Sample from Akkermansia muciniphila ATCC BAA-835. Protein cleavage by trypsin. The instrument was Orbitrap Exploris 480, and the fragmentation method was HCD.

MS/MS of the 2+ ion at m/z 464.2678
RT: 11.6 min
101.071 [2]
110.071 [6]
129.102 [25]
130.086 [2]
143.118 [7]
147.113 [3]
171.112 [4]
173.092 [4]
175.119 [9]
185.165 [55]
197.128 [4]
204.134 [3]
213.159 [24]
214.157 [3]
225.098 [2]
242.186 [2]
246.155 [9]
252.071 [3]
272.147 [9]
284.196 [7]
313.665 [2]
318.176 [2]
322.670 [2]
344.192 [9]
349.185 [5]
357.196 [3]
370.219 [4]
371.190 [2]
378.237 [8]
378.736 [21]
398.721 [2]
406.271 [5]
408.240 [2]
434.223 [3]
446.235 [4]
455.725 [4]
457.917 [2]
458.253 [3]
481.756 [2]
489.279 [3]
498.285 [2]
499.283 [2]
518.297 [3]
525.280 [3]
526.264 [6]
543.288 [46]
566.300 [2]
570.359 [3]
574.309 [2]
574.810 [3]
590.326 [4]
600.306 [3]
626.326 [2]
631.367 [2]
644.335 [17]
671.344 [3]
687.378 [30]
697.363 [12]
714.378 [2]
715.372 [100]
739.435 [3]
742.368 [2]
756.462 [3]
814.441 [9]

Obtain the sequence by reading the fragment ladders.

Precursor m/z 464.2678 at 2+ works out to 926.521 Da neutral mass.

y ladder (C-terminus first), start = water + proton (19.018):
y1 175.119: +156.101 = R
y2 246.155: +71.036 = A
y4 446.235: +200.080 = tentatively A + E, or C + P, order unknown
y5 543.288: +97.053 = P
y6 644.335: +101.047 = T
y7 715.372: +71.037 = A
y8 814.441: +99.069 = V
How far from the last y ion to MH+? 113.09 = L/I

For the b series, read from the N-terminus and start from a proton (1.007):
b2 213.159: +212.152 = tentatively L/I + V, order unknown
b3 284.196: +71.037 = A

From these steps alone: LVATP[200.080 Da]AR. Any L could be I.

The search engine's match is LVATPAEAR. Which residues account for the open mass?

The gap of 200.080 is AE, calculated 200.080.
Calculated mass 926.519 Da; observed 926.521 Da.

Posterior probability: 99%
Matched peaks: 175.12 y(1); 246.16 y(2); 446.24 y(4); 543.29 y(5); 272.15 y(5)++; 644.34 y(6); 322.67 y(6)++; 715.37 y(7); 814.44 y(8); 213.16 b(2); 284.20 b(3); 525.28 y(5)-H2O; 526.26 y(5)-NH3; 626.33 y(6)-H2O; 313.67 y(6)-H2O++; 697.36 y(7)-H2O; 349.19 y(7)-H2O++; 398.72 y(8)-H2O++; 185.17 a(2); 143.12 int(VA-CO); 171.11 int(VA); 173.09 int(AT)